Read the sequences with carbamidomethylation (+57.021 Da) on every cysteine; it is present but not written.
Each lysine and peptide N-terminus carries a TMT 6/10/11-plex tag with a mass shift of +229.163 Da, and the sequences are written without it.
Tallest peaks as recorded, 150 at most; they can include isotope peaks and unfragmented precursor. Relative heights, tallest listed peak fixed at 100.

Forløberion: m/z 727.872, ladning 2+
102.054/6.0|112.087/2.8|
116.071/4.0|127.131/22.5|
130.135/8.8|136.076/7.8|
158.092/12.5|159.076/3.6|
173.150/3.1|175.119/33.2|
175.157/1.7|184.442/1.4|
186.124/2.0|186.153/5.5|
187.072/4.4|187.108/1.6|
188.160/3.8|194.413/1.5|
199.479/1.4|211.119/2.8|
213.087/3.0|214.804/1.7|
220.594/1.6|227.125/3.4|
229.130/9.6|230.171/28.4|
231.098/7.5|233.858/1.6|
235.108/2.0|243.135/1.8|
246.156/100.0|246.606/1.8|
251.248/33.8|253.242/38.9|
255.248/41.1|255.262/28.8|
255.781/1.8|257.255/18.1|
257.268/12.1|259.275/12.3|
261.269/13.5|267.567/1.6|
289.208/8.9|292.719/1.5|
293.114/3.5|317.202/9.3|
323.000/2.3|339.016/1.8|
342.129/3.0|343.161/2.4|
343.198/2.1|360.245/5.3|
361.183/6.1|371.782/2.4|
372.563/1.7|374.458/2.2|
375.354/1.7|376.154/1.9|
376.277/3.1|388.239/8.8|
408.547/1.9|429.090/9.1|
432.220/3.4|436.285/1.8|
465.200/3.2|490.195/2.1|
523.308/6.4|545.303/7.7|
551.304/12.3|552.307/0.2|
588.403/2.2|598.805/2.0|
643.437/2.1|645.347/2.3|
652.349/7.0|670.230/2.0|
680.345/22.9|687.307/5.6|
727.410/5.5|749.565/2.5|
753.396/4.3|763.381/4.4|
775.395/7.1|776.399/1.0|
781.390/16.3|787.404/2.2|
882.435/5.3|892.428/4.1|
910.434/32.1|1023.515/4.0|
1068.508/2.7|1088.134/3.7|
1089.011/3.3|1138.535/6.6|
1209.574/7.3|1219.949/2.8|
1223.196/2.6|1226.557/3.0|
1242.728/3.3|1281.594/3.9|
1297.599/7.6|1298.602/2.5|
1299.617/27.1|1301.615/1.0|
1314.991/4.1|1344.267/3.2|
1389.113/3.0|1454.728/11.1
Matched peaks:
ion	m/z
y1	175.12
y2	246.16
y3	361.18
y4	432.22
y5	545.30
y7	775.40
y10	1138.54
b1	317.20
b2	388.24
b3	551.30
b4	680.35
b5	781.39
b6	910.43
b7	1023.52
b9	1209.57
y1-NH3	158.09
y2-NH3	229.13
b5-H2O	763.38
b6-H2O	892.43
a1	289.21
a2	360.25
a3	523.31
a4	652.35
a5	753.40
a6	882.44
p	1454.73
AD-CO internal	159.08
AD internal	187.07
ET-H2O internal	213.09
ET internal	231.10
AY internal	235.11
EL internal	243.14
YE internal	293.11
AYET internal	465.20
imm. E	102.05
imm. R-NH3	112.09
imm. Y	136.08
intact tag	230.17
reporter	127.13
reporter	130.14
b3 isotope	552.31
y7 isotope	776.40
Top hit: SAYETELADAR - confident
Mods: only the fixed ones
Formula: C59[13C]4H100N15[15N]O23
Calculated monoisotopic mass: 1453.7252 Da
Share of listed intensity explained: 55%
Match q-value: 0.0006
Precursor neutral mass: 1453.729 Da

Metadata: The sample was taken from Cyprinodon variegatus. Experimental condition: run type: fraction series; material: liver; sex: male; TMT mix: 5 ethinyl estradiol 100 ng/L pools and 5 solvent control (DMSO) pools; time: 7 days exposure. The proteins had been digested by trypsin. Measurements were performed with LTQ Orbitrap Elite as the instrument.